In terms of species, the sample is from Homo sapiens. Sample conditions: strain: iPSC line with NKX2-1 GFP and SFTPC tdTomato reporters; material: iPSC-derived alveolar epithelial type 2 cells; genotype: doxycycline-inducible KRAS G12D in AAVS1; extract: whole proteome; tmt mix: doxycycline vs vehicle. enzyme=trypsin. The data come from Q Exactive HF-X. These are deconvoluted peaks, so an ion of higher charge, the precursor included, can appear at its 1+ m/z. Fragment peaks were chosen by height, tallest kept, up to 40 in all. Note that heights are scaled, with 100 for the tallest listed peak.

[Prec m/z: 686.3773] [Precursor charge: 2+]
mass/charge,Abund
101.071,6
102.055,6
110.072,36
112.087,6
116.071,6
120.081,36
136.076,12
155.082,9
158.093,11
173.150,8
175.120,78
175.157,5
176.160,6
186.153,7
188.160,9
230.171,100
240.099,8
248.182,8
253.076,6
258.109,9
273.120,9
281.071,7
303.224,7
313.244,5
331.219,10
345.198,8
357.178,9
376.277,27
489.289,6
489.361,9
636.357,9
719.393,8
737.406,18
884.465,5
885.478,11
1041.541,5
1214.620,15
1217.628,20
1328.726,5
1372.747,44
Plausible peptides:
  (tmt)-TTGFTFVVDR (confidence 0.99)
Modified residues: a TMT 6/10/11-plex tag on the N-terminus; Chemical formula: C60[13C]4H99N14[15N]O18; Monoisotopic mass: 1370.7397 Da; Error: +0.2 ppm; Backbone bonds with an ion: 5 of 9
Fragment annotation: 112.087 (immonium R-NH3) | 120.081 (immonium F) | 158.093 (y1-NH3) | 175.120 (y1) | 230.171 (intact tag) | 273.120 (y2-NH3) | 303.224 (a1) | 331.219 (b1) | 489.289 (b3) | 636.357 (b4) | 719.393 (b5-H2O) | 737.406 (b5) | 1041.541 (y9)